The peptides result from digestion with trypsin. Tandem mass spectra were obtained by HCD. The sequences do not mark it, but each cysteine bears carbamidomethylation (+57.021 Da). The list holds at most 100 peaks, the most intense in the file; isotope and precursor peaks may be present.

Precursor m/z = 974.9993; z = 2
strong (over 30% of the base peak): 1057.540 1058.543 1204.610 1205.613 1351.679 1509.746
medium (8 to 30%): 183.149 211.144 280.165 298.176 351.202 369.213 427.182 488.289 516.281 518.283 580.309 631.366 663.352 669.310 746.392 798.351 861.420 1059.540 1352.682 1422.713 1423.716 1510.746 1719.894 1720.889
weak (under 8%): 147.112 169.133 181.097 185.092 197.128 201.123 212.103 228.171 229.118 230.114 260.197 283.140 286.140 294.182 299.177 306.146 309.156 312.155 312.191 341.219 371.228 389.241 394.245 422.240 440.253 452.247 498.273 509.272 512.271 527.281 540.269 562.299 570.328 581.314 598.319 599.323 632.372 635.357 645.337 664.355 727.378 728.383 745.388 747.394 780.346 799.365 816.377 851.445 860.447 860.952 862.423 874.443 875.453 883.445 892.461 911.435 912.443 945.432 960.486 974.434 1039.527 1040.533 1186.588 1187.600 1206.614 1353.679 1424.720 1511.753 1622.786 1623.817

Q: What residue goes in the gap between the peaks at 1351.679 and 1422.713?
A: For a gap of 71.034, the match is alanine (A), with residue mass 71.037.

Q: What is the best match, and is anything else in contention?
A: GATPLSAFFPVDDLEELK
Confidence: very high
Other contenders: none in contention

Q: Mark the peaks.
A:
147.112  y1
260.197  y2
389.241  y3
518.283  y4
631.366  y5
746.392  y6
861.420  y7
960.486  y8
1057.540  y9
1204.610  y10
1351.679  y11
1422.713  y12
1509.746  y13
1719.894  y15
860.447  y15^2+
230.114  b3
440.253  b5
527.281  b6
598.319  b7
745.388  b8
892.461  b9
371.228  y3-H2O
1039.527  y9-H2O
851.445  y15-H2O^2+
212.103  b3-H2O
309.156  b4-H2O
422.240  b5-H2O
509.272  b6-H2O
580.309  b7-H2O
727.378  b8-H2O
874.443  b9-H2O
570.328  a7
169.133  int PV-CO
183.149  int PL-CO
197.128  int PV
201.123  int LS
211.144  int PL
229.118  int DL
280.165  int PLS-H2O
294.182  int TPL-H2O
298.176  int PLS
306.146  int SAF
312.155  int PVD
312.191  int TPL
369.213  int PLSA
427.182  int PVDD
516.281  int PLSAF
540.269  int PVDDL
663.352  int PLSAFF
669.310  int PVDDLE
299.177  int PLS 13C
581.314  b7-H2O 13C
599.323  b7 13C
632.372  y5 13C
664.355  int PLSAFF 13C
728.383  b8-H2O 13C
747.394  y6 13C
860.952  y15^2+ 13C
862.423  y7 13C
875.453  b9-H2O 13C
1040.533  y9-H2O 13C
1058.543  y9 13C
1059.540  y9 13C2
1205.613  y10 13C
1206.614  y10 13C2
1352.682  y11 13C
1353.679  y11 13C2
1423.716  y12 13C
1424.720  y12 13C2
1510.746  y13 13C
1511.753  y13 13C2
1720.889  y15 13C

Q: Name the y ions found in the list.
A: y1, y2, y3, y4, y5, y6, y7, y8, y9, y10, y11, y12, y13 and y15.